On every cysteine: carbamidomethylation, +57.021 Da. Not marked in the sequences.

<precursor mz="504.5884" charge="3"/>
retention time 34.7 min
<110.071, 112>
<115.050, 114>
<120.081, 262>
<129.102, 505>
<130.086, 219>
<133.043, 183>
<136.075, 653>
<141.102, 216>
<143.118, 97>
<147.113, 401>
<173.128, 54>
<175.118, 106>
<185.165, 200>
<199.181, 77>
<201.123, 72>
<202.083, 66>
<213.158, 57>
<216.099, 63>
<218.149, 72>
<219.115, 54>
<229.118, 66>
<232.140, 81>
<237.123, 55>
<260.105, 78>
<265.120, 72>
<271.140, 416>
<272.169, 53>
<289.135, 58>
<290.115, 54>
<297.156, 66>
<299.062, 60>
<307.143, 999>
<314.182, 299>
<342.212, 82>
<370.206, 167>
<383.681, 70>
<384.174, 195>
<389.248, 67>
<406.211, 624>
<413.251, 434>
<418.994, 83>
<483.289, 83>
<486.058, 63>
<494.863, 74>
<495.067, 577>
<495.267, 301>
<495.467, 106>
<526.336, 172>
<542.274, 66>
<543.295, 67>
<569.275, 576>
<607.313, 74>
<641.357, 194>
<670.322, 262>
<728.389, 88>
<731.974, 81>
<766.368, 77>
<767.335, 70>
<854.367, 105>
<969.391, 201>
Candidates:
1. AK(gg)VLDSNTYVCK (99%)
Monoisotopic mass: 1510.7450 Da; Precursor error: -1.1 ppm; Matched intensity: 66%; Backbone bonds with an ion: 10 of 11; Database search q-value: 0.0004; Protein: Macrophage colony-stimulating factor 1 receptor (Csf1r, P09581); Position in protein: 167-178; Measured neutral mass: 1510.743 Da
Assigned peaks:
<110.071, 112> unassigned
<115.050, 114> unassigned
<120.081, 262> unassigned
<129.102, 505> y1-H2O+
<130.086, 219> y1-NH3+
<133.043, 183> imm C(cam)
<136.075, 653> imm Y
<141.102, 216> unassigned
<143.118, 97> unassigned
<147.113, 401> y1+
<173.128, 54> unassigned
<175.118, 106> unassigned
<185.165, 200> internal VL-CO
<199.181, 77> unassigned
<201.123, 72> internal LD-CO
<202.083, 66> internal SN
<213.158, 57> internal VL
<216.099, 63> internal NT
<218.149, 72> unassigned
<219.115, 54> unassigned
<229.118, 66> internal LD
<232.140, 81> unassigned
<237.123, 55> internal TY-CO
<260.105, 78> internal VC
<265.120, 72> internal TY
<271.140, 416> unassigned
<272.169, 53> unassigned
<289.135, 58> y2-H2O+
<290.115, 54> y2-NH3+
<297.156, 66> b2-NH3+
<299.062, 60> unassigned
<307.143, 999> y2+
<314.182, 299> b2+
<342.212, 82> internal K(gg)V
<370.206, 167> unassigned
<383.681, 70> y6-H2O++
<384.174, 195> y6-NH3++
<389.248, 67> unassigned
<406.211, 624> y3+
<413.251, 434> b3+
<418.994, 83> unassigned
<483.289, 83> unassigned
<486.058, 63> unassigned
<494.863, 74> unassigned
<495.067, 577> unassigned
<495.267, 301> unassigned
<495.467, 106> unassigned
<526.336, 172> b4+
<542.274, 66> unassigned
<543.295, 67> unassigned
<569.275, 576> y4+
<607.313, 74> unassigned
<641.357, 194> b5+
<670.322, 262> y5+
<728.389, 88> b6+
<731.974, 81> unassigned
<766.368, 77> unassigned
<767.335, 70> y6-NH3+
<854.367, 105> y7-NH3+
<969.391, 201> y8-NH3+

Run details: Species: Mus musculus. Digestion: trypsin. Mass spectrometer: Q Exactive. Fragmentation method: HCD.